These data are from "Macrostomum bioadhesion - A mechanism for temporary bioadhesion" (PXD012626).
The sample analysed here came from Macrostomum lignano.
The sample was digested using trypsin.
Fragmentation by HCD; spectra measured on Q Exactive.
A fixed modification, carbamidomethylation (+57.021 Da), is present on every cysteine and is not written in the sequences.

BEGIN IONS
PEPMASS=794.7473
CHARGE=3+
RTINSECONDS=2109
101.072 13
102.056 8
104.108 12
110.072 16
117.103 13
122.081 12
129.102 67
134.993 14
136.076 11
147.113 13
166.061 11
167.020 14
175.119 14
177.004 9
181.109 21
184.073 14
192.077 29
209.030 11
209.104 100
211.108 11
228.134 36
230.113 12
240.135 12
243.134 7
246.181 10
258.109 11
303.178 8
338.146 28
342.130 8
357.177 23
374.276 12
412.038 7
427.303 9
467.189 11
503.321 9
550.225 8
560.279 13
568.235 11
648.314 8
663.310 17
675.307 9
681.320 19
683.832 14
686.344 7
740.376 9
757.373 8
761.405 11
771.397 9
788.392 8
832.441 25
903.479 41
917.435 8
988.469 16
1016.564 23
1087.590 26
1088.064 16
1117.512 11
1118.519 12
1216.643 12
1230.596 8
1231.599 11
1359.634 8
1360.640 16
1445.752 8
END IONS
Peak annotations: 147.113 -> y1 +K, 246.181 -> y2 +V, 374.276 -> y3 +K, 503.321 -> y4 +E, 761.405 -> y6 +EE, 832.441 -> y7 +A, 903.479 -> y8 +A, 1016.564 -> y9 +L, 1216.643 -> y11 +EA, 1445.752 -> y13 +TQ, 209.104 -> b2 +AH, 338.146 -> b3 +E, 467.189 -> b4 +E, 568.235 -> b5 +T, 681.320 -> b6 +I, 648.314 -> b11++, 683.832 -> b12++ +A, 740.376 -> b13++ +L, 129.102 -> y1-H2O, 550.225 -> b5-H2O, 663.310 -> b6-H2O, 181.109 -> a2, 230.113 -> int QT, 258.109 -> int QE, 101.072 -> immonium Q, 102.056 -> immonium E, 110.072 -> immonium H
Proposed peptide: AHEETIKQTQEALAAEEEKVK
Assignment confidence: 99%
Theoretical neutral mass: 2381.2074 Da
Cleavages seen: 16 of 20
Observed mass: 2381.220 Da
Looks chimeric with: VQELEAELDQEQR (2+), giving 175.119 -> y1, 228.134 -> b2, 303.178 -> y2, 357.177 -> b3, 560.279 -> y4, 675.307 -> y5, 788.392 -> y6, 917.435 -> y7, 988.469 -> y8, 1117.512 -> y9, 1230.596 -> y10, 1359.634 -> y11